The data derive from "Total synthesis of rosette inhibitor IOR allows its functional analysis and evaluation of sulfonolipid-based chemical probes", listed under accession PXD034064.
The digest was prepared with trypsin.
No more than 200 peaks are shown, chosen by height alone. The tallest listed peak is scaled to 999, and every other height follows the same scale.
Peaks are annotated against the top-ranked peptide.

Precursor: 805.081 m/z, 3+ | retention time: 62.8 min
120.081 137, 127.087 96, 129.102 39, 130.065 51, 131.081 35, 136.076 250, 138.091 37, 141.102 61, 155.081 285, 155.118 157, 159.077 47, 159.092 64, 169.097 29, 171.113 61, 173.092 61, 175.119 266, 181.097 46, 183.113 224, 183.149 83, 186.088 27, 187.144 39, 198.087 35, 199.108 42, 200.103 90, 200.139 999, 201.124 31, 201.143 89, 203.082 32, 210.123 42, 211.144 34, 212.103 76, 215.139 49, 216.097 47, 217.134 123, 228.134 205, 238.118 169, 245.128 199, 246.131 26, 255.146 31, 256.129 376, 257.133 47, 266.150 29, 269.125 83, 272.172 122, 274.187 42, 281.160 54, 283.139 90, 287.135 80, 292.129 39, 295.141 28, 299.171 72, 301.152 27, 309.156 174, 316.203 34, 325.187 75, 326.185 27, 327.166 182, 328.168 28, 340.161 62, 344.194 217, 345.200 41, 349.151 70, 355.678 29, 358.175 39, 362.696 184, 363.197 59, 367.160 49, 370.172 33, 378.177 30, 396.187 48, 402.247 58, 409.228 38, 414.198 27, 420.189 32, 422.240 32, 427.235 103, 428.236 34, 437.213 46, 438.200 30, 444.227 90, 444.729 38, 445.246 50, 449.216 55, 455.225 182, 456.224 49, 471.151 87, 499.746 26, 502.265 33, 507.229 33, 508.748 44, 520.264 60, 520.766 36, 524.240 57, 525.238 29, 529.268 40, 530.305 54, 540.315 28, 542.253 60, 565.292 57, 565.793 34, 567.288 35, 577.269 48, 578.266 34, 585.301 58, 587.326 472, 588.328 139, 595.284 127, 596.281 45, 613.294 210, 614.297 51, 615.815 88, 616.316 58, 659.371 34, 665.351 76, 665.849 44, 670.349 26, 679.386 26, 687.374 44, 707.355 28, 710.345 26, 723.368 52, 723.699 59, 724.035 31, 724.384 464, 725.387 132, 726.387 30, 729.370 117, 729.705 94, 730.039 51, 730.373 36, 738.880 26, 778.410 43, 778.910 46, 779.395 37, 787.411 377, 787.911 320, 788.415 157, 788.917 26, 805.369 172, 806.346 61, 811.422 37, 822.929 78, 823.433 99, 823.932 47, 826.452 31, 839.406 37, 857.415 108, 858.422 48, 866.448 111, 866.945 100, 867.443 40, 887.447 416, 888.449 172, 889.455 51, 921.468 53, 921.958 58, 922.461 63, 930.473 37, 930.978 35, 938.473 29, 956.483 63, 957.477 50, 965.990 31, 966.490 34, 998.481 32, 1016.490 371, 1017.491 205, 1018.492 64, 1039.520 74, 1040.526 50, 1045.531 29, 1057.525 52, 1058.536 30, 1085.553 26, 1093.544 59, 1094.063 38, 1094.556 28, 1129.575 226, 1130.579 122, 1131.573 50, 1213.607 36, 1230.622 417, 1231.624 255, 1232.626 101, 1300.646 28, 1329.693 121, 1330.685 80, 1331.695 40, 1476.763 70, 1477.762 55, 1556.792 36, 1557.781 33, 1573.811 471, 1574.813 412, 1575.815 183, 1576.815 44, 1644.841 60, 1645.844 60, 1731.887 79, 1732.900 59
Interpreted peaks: y1+ (175.119), y2+ (274.187), y3+ (402.247), y4+ (530.305), y5+ (587.326), y6+ (724.384), y6++ (362.696), y7+ (887.447), y7++ (444.227), y8+ (1016.490), y8++ (508.748), y9+ (1129.575), y9++ (565.292), y10+ (1230.622), y10++ (615.815), y11+ (1329.693), y11++ (665.351), y12+ (1476.763), y12++ (738.880), y13+ (1573.811), y13++ (787.411), y14+ (1644.841), y14++ (822.929), y15+ (1731.887), y15++ (866.448), y16++ (930.473), y17++ (965.990), y20++ (1093.544), y20+++ (729.370), b2+ (228.134), b3+ (325.187), y6-NH3+ (707.355), y8-H2O+ (998.481), y8-H2O++ (499.746), y13-NH3+ (1556.792), y13-H2O++ (778.410), y16-H2O++ (921.468), y16-NH3++ (921.958), b2-H2O+ (210.123), a2+ (200.139), internal-PG-CO (127.087), internal-GT-CO (131.081), internal-AP-CO (141.102), internal-PG (155.081), internal-GT (159.077), internal-AP (169.097), internal-TA (173.092), internal-VT-H2O (183.113), internal-LP-CO (183.149), internal-GQ (186.088), internal-TL-CO (187.144), internal-QS-H2O (198.087), internal-AQ (200.103), internal-VT (201.124), internal-LP (211.144), internal-TL (215.139), internal-QS (216.097), internal-PF-CO (217.134), internal-PGT-H2O (238.118), internal-PF (245.128), internal-PGT (256.129), internal-AQS-H2O (269.125), internal-TAQ-H2O (283.139), internal-AQS (287.135), internal-TAQ (301.152), internal-PGTA (327.166), internal-PFV (344.194), internal-GTAQ (358.175), internal-PFVT (445.246), internal-PGTAQ (455.225), internal-PGTAQS (542.253), internal-PFVTLE (687.374), imm. F (120.081), imm. Y (136.076), a2+ M+1 (201.143), internal-PF M+1 (246.131), internal-PGT M+1 (257.133), internal-PGTA M+1 (328.168), internal-PFV M+1 (345.200), y6++ M+1 (363.197), y7++ M+1 (444.729), internal-PGTAQ M+1 (456.224), y9++ M+1 (565.793), y5+ M+1 (588.328), y10++ M+1 (616.316), y11++ M+1 (665.849), y6+ M+1 (725.387), y6+ M+2 (726.387), y20+++ M+1 (729.705), y20+++ M+2 (730.039), y20+++ M+3 (730.373), y13-H2O++ M+1 (778.910), y13++ M+1 (787.911), y13++ M+2 (788.415), y13++ M+3 (788.917), y14++ M+1 (823.433), y14++ M+2 (823.932), y15++ M+1 (866.945), y15++ M+2 (867.443), y7+ M+1 (888.449), y7+ M+2 (889.455), y16-NH3++ M+1 (922.461), y16++ M+1 (930.978), y17++ M+1 (966.490), y8+ M+1 (1017.491), y8+ M+2 (1018.492), y9+ M+1 (1130.579), y9+ M+2 (1131.573), y10+ M+1 (1231.624), y10+ M+2 (1232.626), y11+ M+1 (1330.685), y11+ M+2 (1331.695), y12+ M+1 (1477.762), y13+ M+1 (1574.813), y13+ M+2 (1575.815), y13+ M+3 (1576.815), y14+ M+1 (1645.844), y15+ M+1 (1732.900)
Call: NLPGTAQSAPFVTLEYHGQQVR, 0.99
PTMs: none
Molecular formula: C107H165N31O33
Monoisotopic mass: 2412.2186 Da
Share of listed intensity explained: 77%
Backbone bonds with an ion: 19 of 21
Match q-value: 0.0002
From protein: non-specific serine/threonine protein kinase (PTSG_12484, F2UES8)
Precursor neutral mass: 2412.221 Da